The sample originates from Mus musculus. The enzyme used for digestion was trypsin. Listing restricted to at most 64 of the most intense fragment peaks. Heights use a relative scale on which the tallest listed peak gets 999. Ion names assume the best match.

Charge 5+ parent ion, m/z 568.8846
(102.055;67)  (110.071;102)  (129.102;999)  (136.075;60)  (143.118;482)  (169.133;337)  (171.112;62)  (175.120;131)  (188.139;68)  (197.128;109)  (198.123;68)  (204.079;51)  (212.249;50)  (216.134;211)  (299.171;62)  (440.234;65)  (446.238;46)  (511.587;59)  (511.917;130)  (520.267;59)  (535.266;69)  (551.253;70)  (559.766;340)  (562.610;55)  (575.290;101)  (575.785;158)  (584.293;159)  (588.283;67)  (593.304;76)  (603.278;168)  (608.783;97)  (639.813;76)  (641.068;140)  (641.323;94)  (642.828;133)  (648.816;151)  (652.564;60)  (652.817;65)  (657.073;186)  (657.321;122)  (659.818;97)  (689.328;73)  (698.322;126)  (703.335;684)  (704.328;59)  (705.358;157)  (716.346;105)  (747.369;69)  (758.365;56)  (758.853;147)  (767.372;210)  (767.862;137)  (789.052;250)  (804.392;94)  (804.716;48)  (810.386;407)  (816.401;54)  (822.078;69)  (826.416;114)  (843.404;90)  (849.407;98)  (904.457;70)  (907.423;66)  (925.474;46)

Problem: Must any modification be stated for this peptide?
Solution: Yes. Modification entry: oxidation on M13.

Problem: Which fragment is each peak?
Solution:
  175.12 y1
  440.23 y3
  698.32 y5
  826.42 y6
  925.47 y7
  520.27 y8^2+
  584.29 y9^2+
  648.82 y10^2+
  705.36 y11^2+
  843.40 y13^2+
  562.61 y13^3+
  810.39 y20^3+
  216.13 b2
  642.83 b12^2+
  716.35 b13^2+
  575.29 y9-H2O^2+
  575.79 y9-NH3^2+
  639.81 y10-H2O^2+
  198.12 b2-H2O
  188.14 a2
  102.06 imm(E)
  110.07 imm(H)

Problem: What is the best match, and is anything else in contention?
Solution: SKPVTSRPQSSEM[Oxidation]LEQNVKEEHQR
Confidence: 0.99
Could also be: none found

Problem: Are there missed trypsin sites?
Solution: 1, C-terminal to K19.

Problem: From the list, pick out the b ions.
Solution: b2, b12 and b13.